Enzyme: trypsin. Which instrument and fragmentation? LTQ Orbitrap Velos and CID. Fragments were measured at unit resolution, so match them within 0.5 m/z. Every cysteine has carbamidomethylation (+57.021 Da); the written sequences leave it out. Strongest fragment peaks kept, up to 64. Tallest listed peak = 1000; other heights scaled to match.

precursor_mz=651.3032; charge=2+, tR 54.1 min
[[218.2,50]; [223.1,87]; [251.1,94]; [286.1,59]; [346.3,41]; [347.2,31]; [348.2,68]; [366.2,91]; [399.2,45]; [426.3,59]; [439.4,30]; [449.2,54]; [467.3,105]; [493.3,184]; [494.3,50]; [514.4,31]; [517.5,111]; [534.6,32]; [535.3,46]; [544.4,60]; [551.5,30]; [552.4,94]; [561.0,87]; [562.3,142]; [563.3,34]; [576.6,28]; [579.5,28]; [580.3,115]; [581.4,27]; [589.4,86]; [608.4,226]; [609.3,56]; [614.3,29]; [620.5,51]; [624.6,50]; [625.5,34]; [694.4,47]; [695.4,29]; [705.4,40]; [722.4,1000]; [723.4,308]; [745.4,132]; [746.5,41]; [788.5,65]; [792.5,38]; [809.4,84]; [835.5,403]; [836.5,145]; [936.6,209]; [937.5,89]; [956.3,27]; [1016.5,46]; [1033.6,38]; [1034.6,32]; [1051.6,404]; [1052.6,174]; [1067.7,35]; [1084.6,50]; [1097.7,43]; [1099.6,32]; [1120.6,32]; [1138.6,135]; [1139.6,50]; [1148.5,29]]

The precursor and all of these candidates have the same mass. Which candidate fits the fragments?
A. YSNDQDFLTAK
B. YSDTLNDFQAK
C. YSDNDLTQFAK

B, i.e. YSDTLNDFQAK.

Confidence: almost certain
Assigned peaks: y2 (218.2) | y3 (346.3) | y4 (493.3) | y5 (608.4) | y6 (722.4) | y7 (835.5) | y8 (936.6) | y9 (1051.6) | y10 (1138.6) | b2 (251.1) | b3 (366.2) | b4 (467.3) | b5 (580.3) | b6 (694.4) | b7 (809.4) | b9 (1084.6) | y6-NH3 (705.4) | y9-H2O (1033.6) | y9-H2O^2 (517.5) | y10-H2O (1120.6) | y10-H2O^2 (561.0) | b3-H2O (348.2) | b4-H2O (449.2) | b5-H2O (562.3) | a2 (223.1) | a5 (552.4) | y4 isotope (494.3) | b5-H2O isotope (563.3) | b5 isotope (581.4) | y5 isotope (609.3) | y6 isotope (723.4) | y7 isotope (836.5) | y8 isotope (937.5) | y9 isotope (1052.6) | y10 isotope (1139.6)